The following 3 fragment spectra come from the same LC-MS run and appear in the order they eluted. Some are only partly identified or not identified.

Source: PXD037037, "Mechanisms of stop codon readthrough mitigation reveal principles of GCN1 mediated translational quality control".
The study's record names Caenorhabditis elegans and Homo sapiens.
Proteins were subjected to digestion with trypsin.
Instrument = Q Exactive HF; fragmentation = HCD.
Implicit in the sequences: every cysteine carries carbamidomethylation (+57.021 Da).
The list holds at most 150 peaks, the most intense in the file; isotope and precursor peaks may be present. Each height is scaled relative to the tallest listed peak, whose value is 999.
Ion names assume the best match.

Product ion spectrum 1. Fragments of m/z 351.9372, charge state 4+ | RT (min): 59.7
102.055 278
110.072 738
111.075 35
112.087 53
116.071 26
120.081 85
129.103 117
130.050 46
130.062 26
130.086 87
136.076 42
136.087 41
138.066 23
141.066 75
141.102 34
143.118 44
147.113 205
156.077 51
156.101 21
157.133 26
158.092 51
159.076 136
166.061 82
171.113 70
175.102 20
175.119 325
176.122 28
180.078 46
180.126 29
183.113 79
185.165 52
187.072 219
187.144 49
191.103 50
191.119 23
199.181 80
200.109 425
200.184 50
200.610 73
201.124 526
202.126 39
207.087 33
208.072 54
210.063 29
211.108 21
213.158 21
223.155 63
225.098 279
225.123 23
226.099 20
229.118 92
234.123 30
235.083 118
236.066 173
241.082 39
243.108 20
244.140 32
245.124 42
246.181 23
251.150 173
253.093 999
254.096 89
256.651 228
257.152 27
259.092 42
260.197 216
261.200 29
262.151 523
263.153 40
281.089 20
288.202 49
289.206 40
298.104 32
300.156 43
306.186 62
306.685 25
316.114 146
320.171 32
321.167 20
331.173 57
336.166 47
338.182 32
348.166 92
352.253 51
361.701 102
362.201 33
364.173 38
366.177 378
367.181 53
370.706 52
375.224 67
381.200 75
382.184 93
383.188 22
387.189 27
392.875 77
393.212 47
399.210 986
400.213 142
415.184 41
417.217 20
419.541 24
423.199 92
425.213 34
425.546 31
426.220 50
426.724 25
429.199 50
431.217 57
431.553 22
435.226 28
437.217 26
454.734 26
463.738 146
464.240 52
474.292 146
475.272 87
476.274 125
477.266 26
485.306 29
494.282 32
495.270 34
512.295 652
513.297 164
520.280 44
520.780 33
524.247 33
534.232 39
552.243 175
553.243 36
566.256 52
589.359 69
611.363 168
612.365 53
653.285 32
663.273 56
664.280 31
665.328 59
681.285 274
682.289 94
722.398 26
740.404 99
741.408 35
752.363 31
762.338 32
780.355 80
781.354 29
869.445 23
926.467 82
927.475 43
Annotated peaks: no assignments
Peptide call: not identified
Measured neutral mass: 1403.720 Da

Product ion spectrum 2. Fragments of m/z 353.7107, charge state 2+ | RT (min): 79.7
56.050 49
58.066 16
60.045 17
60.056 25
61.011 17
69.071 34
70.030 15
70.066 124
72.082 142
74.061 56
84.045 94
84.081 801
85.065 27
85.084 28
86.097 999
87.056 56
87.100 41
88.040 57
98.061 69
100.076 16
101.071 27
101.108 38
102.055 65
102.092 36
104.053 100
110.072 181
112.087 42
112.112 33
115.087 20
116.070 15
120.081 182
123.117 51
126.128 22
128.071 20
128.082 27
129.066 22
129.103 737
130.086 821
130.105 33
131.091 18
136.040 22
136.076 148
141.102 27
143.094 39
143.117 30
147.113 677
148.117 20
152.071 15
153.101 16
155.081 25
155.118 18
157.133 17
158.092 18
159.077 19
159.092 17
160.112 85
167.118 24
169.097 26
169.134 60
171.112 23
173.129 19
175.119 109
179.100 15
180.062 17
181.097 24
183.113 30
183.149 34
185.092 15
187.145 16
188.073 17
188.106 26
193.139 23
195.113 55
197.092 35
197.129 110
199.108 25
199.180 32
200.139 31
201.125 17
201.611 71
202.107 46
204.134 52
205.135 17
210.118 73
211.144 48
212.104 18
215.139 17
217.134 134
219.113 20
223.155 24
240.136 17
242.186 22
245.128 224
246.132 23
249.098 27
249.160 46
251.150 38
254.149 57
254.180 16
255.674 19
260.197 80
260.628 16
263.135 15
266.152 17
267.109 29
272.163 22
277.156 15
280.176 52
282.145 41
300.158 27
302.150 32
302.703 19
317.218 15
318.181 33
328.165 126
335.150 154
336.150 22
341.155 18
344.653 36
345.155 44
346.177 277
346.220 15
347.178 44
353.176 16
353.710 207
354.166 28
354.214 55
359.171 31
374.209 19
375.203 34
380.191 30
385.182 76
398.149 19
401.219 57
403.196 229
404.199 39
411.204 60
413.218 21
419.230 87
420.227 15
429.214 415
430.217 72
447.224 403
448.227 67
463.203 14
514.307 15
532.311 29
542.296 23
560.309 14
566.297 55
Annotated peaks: no assignments
Peptide call: none found
Measured neutral mass: 705.407 Da

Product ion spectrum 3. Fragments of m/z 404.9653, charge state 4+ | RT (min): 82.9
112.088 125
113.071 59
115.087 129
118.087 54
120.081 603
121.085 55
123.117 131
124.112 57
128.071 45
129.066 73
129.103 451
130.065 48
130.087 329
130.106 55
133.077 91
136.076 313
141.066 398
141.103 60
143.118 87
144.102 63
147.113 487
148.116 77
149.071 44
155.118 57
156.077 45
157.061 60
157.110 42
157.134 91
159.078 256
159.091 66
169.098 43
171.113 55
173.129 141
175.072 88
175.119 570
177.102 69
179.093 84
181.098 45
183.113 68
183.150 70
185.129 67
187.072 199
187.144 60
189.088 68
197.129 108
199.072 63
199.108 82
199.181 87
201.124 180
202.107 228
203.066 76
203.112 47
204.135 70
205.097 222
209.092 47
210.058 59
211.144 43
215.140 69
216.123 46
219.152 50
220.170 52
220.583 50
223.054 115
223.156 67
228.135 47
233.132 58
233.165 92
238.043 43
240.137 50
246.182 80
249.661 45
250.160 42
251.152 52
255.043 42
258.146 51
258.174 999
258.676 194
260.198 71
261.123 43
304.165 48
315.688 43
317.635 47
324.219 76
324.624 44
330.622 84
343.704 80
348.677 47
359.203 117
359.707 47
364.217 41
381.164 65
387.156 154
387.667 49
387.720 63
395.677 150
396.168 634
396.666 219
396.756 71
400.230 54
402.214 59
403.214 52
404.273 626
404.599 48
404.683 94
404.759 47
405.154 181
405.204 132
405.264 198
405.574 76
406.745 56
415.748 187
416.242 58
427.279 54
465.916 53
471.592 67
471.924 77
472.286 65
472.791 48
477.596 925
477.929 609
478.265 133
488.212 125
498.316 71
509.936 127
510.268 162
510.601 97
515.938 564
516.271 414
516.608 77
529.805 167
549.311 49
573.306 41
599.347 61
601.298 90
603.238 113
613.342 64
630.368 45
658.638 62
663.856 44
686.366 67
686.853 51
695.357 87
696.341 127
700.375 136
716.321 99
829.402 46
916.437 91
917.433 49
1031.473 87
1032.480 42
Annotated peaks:
ion	m/z
immonium R-NH3	112.088
y1-H2O+	157.110
a2+	159.078
y1+	175.119
b2+	187.072
y4-NH3++	249.661
y4++	258.174
y4++ 13C	258.676
y5++	315.688
y6++	359.203
y6++ 13C	359.707
y7-H2O++	406.745
y7++	415.748
y3-NH3+	427.279
y8++	472.286
y8++ 13C	472.791
y12+++	477.596
y12+++ 13C	477.929
y12+++ 13C2	478.265
int DSER	488.212
y4-NH3+	498.316
y13+++	515.938
y13+++ 13C	516.271
y13+++ 13C2	516.608
y9++	529.805
y5-NH3+	613.342
y5+	630.368
y11-NH3++	663.856
y6-NH3+	700.375
Peptide call: ADSERDILSDALRR, confident
Bond coverage: 9 of 13; Protein: Rootletin-like coiled-coil domain-containing protein (lfi-1, A0A5E4LWV7); Organism: Caenorhabditis elegans; Measured neutral mass: 1615.832 Da